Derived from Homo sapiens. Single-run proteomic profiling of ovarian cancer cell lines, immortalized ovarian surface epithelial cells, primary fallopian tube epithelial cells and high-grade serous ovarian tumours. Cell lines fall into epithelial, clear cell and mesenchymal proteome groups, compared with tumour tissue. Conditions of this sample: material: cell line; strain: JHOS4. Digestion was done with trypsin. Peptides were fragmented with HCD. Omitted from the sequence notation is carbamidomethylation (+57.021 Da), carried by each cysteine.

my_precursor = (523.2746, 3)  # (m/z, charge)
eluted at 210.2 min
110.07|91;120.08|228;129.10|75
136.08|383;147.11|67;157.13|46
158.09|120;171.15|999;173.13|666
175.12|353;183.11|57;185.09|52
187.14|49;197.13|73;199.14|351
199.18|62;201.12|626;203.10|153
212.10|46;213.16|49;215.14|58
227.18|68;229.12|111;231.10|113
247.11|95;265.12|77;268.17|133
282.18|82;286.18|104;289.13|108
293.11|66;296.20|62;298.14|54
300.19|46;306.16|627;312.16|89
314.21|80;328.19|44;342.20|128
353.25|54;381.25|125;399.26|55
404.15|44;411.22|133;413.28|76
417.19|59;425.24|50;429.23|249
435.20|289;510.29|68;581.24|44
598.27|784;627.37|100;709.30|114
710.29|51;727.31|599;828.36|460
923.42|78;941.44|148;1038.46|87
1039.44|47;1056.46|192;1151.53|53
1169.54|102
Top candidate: VVSLLDLTEYEMR - near certain
PTMs: none; Formula: C69H114N16O23S; Intensity explained: 87%; Cleavages seen: 11 of 12; Protein match: Mucosa-associated lymphoid tissue lymphoma translocation protein 1 (MALT1, Q9UDY8); Location: 380-392; Neutral mass: 1566.802 Da
Peak assignments:
136.08,immonium Y
158.09,y1-NH3
171.15,a2
173.13,int(SL-CO)
175.12,y1
183.11,int(SL-H2O)
187.14,int(LT-CO)
197.13,int(LT-H2O)
199.14,b2
199.18,int(LL-CO)
201.12,int(SL)
203.10,int(TE-CO)
215.14,int(LT)
227.18,int(LL)
229.12,int(LD)
231.10,int(TE)
265.12,int(EY-CO)
268.17,b3-H2O
282.18,int(VSL-H2O)
286.18,b3
289.13,y2-NH3
293.11,int(EY)
296.20,int(SLL-H2O)
300.19,int(VSL)
306.16,y2
314.21,int(SLL)
342.20,int(LLD)
381.25,b4-H2O
399.26,b4
413.28,int(VSLL)
417.19,y3-H2O
429.23,int(SLLD)
435.20,y3
581.24,y4-NH3
598.27,y4
627.37,b6
709.30,y5-H2O
727.31,y5
828.36,y6
941.44,y7
1038.46,y8-H2O
1039.44,y8-NH3
1056.46,y8
1151.53,y9-H2O
1169.54,y9